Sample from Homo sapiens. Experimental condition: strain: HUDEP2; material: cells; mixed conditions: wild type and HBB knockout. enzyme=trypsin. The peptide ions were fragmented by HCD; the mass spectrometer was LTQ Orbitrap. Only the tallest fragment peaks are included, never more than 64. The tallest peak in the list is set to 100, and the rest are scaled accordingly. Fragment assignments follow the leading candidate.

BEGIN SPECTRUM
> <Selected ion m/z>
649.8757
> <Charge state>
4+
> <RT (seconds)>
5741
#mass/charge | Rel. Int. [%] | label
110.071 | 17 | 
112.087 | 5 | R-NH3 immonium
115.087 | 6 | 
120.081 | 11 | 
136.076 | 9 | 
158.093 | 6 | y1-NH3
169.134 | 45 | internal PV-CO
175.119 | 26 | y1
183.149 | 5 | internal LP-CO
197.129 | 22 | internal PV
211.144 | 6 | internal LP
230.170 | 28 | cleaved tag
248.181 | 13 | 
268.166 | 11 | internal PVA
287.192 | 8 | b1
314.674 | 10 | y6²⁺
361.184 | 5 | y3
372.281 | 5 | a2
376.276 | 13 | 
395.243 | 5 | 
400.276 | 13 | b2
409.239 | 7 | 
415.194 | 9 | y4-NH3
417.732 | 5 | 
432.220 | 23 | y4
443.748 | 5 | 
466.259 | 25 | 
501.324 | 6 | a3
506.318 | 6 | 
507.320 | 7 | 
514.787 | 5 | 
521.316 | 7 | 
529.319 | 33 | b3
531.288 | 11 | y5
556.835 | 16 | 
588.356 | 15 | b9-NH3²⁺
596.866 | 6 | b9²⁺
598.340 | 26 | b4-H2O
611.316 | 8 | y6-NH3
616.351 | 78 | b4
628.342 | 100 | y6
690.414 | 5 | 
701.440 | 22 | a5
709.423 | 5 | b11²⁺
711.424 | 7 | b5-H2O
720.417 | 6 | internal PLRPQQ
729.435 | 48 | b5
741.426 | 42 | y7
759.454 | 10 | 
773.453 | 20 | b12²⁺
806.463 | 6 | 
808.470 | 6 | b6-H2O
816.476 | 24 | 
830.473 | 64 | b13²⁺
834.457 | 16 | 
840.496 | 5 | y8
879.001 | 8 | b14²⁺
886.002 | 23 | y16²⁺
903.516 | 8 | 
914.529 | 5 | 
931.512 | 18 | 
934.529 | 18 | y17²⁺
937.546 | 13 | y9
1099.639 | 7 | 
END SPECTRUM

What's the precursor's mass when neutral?
That works out to 2595.474 Da: (m/z − 1.00728) × 4.

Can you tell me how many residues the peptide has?
The peptide is 22 residues long.

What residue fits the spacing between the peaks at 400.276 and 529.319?
A difference of 129.043 is observed; it matches glutamate (E), residue mass 129.043.

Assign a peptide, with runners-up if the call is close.
(+229.16)-GLESLPPLRPQQNPVLPVAGER (very high)